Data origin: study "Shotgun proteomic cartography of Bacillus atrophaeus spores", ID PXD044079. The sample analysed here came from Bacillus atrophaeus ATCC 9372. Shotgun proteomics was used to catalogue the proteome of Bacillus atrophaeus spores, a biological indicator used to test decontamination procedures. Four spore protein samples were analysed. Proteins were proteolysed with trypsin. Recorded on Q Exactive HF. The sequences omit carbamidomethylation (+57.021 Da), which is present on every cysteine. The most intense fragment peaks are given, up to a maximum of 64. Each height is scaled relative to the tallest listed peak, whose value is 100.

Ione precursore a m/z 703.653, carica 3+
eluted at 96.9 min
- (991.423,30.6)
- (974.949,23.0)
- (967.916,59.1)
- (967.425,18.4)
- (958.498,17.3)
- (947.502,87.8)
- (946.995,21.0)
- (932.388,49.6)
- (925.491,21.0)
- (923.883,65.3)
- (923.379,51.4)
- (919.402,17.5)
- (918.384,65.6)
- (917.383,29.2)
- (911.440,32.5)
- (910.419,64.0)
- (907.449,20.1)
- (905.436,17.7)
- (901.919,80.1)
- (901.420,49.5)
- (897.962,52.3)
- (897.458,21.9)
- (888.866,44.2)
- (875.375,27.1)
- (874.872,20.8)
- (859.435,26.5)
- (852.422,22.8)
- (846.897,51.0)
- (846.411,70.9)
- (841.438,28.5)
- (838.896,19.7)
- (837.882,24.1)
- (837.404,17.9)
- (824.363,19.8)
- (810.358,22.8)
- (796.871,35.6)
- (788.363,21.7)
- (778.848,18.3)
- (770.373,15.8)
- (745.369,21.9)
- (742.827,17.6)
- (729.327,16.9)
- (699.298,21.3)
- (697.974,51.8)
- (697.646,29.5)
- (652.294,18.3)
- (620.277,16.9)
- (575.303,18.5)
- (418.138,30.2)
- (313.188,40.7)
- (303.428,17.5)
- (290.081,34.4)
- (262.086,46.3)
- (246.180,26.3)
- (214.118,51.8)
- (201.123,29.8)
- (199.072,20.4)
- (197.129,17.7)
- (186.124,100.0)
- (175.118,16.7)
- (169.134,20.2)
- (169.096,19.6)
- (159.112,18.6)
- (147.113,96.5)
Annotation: none made
Call: unassigned
Measured neutral mass: 2107.937 Da